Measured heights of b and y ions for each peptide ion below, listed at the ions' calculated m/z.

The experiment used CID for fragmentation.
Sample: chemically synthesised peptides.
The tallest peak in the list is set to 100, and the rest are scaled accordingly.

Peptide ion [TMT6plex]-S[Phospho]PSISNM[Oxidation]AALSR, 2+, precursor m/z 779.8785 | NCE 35
mass = 262.151, ab = 2, label = y2
mass = 375.235, ab = 4, label = y3
mass = 397.169, ab = 62, label = b1
mass = 446.272, ab = 5, label = y4
mass = 517.309, ab = 4, label = y5
mass = 581.253, ab = 2, label = b3
mass = 664.345, ab = 5, label = y6
mass = 694.337, ab = 6, label = b4
mass = 865.420, ab = 26, label = y8
mass = 895.412, ab = 3, label = b6
mass = 978.504, ab = 9, label = y9
mass = 1042.448, ab = 2, label = b7
mass = 1065.536, ab = 1, label = y10
mass = 1113.485, ab = 2, label = b8
mass = 1162.589, ab = 100, label = y11
mass = 1184.522, ab = 3, label = b9
mass = 1297.606, ab = 3, label = b10

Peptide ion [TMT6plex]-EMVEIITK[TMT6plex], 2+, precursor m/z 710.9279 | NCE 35
mass = 359.213, ab = 55, label = b1
mass = 376.276, ab = 44, label = y1
mass = 477.323, ab = 78, label = y2
mass = 490.253, ab = 74, label = b2
mass = 589.322, ab = 83, label = b3
mass = 590.407, ab = 93, label = y3
mass = 703.492, ab = 56, label = y4
mass = 718.364, ab = 73, label = b4
mass = 831.448, ab = 89, label = b5
mass = 832.534, ab = 100, label = y5
mass = 931.603, ab = 58, label = y6
mass = 944.532, ab = 67, label = b6
mass = 1045.580, ab = 29, label = b7
mass = 1062.643, ab = 64, label = y7

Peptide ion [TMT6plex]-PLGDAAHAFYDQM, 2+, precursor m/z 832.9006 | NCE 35
mass = 278.117, ab = 2, label = y2
mass = 393.144, ab = 2, label = y3
mass = 440.307, ab = 2, label = b2
mass = 446.248, ab = 19, label = b7(2+)
mass = 481.766, ab = 34, label = b8(2+)
mass = 497.328, ab = 2, label = b3
mass = 555.301, ab = 46, label = b9(2+)
mass = 556.207, ab = 10, label = y4
mass = 612.355, ab = 23, label = b4
mass = 613.251, ab = 8, label = y11(2+)
mass = 636.832, ab = 27, label = b10(2+)
mass = 669.793, ab = 1, label = y12(2+)
mass = 683.393, ab = 8, label = b5
mass = 694.346, ab = 100, label = b11(2+)
mass = 703.276, ab = 34, label = y5
mass = 754.430, ab = 35, label = b6
mass = 758.375, ab = 93, label = b12(2+)
mass = 774.313, ab = 9, label = y6
mass = 891.489, ab = 30, label = b7
mass = 911.372, ab = 9, label = y7
mass = 962.526, ab = 29, label = b8
mass = 982.409, ab = 2, label = y8
mass = 1053.446, ab = 7, label = y9
mass = 1109.594, ab = 19, label = b9
mass = 1225.494, ab = 1, label = y11
mass = 1272.657, ab = 4, label = b10
mass = 1387.684, ab = 6, label = b11

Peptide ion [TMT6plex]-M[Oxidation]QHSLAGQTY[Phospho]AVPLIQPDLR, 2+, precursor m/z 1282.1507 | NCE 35
mass = 377.206, ab = 2, label = b1
mass = 500.283, ab = 14, label = y4
mass = 505.264, ab = 2, label = b2
mass = 628.341, ab = 17, label = y5
mass = 642.323, ab = 4, label = b3
mass = 721.820, ab = 1, label = b10(2+)
mass = 729.355, ab = 2, label = b4
mass = 733.376, ab = 1, label = y12(2+)
mass = 741.425, ab = 8, label = y6
mass = 757.339, ab = 1, label = b11(2+)
mass = 797.405, ab = 2, label = y13(2+)
mass = 806.873, ab = 1, label = b12(2+)
mass = 825.916, ab = 2, label = y14(2+)
mass = 842.439, ab = 7, label = b5
mass = 854.509, ab = 3, label = y7
mass = 855.400, ab = 1, label = b13(2+)
mass = 861.435, ab = 1, label = y15(2+)
mass = 911.942, ab = 3, label = b14(2+)
mass = 913.476, ab = 11, label = b6
mass = 917.977, ab = 1, label = y16(2+)
mass = 951.562, ab = 100, label = y8
mass = 961.493, ab = 2, label = y17(2+)
mass = 968.484, ab = 1, label = b15(2+)
mass = 970.498, ab = 4, label = b7
mass = 1030.022, ab = 2, label = y18(2+)
mass = 1032.513, ab = 3, label = b16(2+)
mass = 1050.631, ab = 11, label = y9
mass = 1081.039, ab = 3, label = b17(2+)
mass = 1094.052, ab = 5, label = y19(2+)
mass = 1098.556, ab = 10, label = b8
mass = 1121.668, ab = 10, label = y10
mass = 1138.553, ab = 3, label = b18(2+)
mass = 1195.095, ab = 5, label = b19(2+)
mass = 1199.604, ab = 4, label = b9
mass = 1364.697, ab = 6, label = y11
mass = 1442.634, ab = 4, label = b10
mass = 1465.745, ab = 10, label = y12
mass = 1513.671, ab = 5, label = b11
mass = 1593.804, ab = 2, label = y13
mass = 1612.739, ab = 40, label = b12
mass = 1650.825, ab = 11, label = y14
mass = 1721.862, ab = 6, label = y15
mass = 1822.876, ab = 3, label = b14
mass = 1834.946, ab = 3, label = y16
mass = 1921.978, ab = 4, label = y17
mass = 1935.960, ab = 11, label = b15

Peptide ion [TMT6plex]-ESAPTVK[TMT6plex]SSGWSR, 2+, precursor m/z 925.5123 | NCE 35
mass = 359.213, ab = 30, label = b1
mass = 446.245, ab = 39, label = b2
mass = 448.230, ab = 3, label = y3
mass = 505.252, ab = 6, label = y4
mass = 517.282, ab = 50, label = b3
mass = 518.790, ab = 11, label = y7(2+)
mass = 568.325, ab = 2, label = y8(2+)
mass = 586.358, ab = 8, label = b7(2+)
mass = 592.284, ab = 8, label = y5
mass = 614.335, ab = 3, label = b4
mass = 618.849, ab = 2, label = y9(2+)
mass = 629.874, ab = 2, label = b8(2+)
mass = 667.375, ab = 30, label = y10(2+)
mass = 673.390, ab = 5, label = b9(2+)
mass = 679.316, ab = 25, label = y6
mass = 701.901, ab = 8, label = b10(2+)
mass = 702.893, ab = 17, label = y11(2+)
mass = 715.382, ab = 10, label = b5
mass = 746.409, ab = 100, label = y12(2+)
mass = 794.940, ab = 17, label = b11(2+)
mass = 814.451, ab = 14, label = b6
mass = 838.456, ab = 36, label = b12(2+)
mass = 1036.574, ab = 27, label = y7
mass = 1135.642, ab = 8, label = y8
mass = 1171.709, ab = 20, label = b7
mass = 1236.690, ab = 6, label = y9
mass = 1258.741, ab = 5, label = b8
mass = 1333.743, ab = 90, label = y10
mass = 1345.773, ab = 5, label = b9
mass = 1402.794, ab = 4, label = b10
mass = 1404.780, ab = 24, label = y11
mass = 1491.812, ab = 39, label = y12
mass = 1588.874, ab = 4, label = b11
mass = 1675.906, ab = 17, label = b12

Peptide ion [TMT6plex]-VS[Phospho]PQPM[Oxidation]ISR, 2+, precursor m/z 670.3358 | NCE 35
mass = 262.151, ab = 2, label = y2
mass = 329.239, ab = 7, label = b1
mass = 375.235, ab = 2, label = y3
mass = 496.237, ab = 28, label = b2
mass = 506.220, ab = 1, label = y8(2+)
mass = 522.270, ab = 1, label = y4
mass = 593.290, ab = 3, label = b3
mass = 619.323, ab = 27, label = y5
mass = 721.348, ab = 26, label = b4
mass = 747.382, ab = 1, label = y6
mass = 844.435, ab = 100, label = y7
mass = 965.436, ab = 2, label = b6
mass = 1011.433, ab = 2, label = y8
mass = 1078.521, ab = 2, label = b7
mass = 1165.553, ab = 2, label = b8